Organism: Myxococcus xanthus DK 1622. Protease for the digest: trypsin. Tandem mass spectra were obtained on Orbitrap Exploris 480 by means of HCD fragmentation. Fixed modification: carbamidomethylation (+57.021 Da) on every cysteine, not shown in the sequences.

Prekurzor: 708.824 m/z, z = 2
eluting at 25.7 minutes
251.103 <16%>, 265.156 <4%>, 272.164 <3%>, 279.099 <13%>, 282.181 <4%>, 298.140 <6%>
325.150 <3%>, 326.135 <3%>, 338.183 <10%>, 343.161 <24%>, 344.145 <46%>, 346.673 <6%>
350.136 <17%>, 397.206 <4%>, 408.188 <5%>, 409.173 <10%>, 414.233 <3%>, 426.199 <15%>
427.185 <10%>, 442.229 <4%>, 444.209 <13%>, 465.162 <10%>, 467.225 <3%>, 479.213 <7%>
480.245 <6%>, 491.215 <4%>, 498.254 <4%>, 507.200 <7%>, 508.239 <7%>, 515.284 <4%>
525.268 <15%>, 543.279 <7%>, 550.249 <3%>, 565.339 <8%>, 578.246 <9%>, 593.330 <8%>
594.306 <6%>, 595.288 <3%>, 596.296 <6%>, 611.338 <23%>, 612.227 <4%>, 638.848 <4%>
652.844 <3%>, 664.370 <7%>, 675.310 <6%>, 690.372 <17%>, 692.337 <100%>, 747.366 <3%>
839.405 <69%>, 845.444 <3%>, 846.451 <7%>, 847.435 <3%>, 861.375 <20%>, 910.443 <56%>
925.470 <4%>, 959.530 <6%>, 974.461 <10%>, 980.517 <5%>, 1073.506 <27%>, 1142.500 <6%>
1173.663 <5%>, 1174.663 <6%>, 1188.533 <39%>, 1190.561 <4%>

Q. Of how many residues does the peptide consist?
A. Peptide length = 11 residues.

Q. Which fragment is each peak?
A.
y2 +YR	338.18
y3 +E	467.23
y4 +Q	595.29
y5 +P	692.34
y5^2	346.67
y6 +F	839.41
y7 +A	910.44
y8 +Y	1073.51
y9 +D	1188.53
b3 +DID	344.15
b5 +YA	578.25
y5-NH3	675.31
b3-H2O	326.14
a5	550.25
DY-CO internal	251.10
DY internal	279.10
DYA internal	350.14

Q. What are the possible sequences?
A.
  DIDYAFPQEYR [0.99]

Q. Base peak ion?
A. The signal at m/z 692.337 is annotated y5: the last 5 residues (PQEYR), charge 1+.

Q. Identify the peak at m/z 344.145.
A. m/z 344.145 is b3: the first 3 residues (DID), charge 1+.